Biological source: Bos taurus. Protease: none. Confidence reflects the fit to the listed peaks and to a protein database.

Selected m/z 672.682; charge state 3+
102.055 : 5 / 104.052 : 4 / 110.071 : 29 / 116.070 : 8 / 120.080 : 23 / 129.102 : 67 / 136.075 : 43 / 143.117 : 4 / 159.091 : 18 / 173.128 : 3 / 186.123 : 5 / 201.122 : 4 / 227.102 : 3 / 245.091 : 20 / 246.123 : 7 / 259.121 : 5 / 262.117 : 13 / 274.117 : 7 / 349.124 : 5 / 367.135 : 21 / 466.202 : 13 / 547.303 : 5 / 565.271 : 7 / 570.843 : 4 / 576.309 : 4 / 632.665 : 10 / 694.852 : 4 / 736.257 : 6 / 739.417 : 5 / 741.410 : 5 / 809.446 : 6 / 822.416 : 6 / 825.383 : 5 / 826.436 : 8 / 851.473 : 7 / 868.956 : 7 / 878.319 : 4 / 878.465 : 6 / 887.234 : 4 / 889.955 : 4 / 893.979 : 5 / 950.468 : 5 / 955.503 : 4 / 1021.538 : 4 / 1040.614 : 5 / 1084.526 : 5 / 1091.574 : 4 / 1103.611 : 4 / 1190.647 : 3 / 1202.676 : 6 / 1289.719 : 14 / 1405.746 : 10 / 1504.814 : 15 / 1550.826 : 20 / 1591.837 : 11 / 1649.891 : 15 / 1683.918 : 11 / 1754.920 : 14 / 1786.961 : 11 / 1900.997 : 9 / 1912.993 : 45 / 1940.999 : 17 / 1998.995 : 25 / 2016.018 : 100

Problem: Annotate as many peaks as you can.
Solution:
262.117 → y2 +WG
1550.826 → y13
1649.891 → y14 +V
1786.961 → y15 +H
893.979 → y15^2
1900.997 → y16 +N
367.135 → b3 +DNH
466.202 → b4 +V
565.271 → b5 +V
878.465 → b8 +VLT
1405.746 → b12
1504.814 → b13 +V
1754.920 → b15 +YS
1940.999 → b16 +W
349.124 → b3-H2O
868.956 → b15-H2O^2
1912.993 → a16
2016.018 → parent
102.055 → imm E
110.071 → imm H
136.075 → imm Y
159.091 → imm W

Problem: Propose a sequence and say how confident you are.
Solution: DNHVVVLTRNKEVYSWG
Confidence: confident, 99%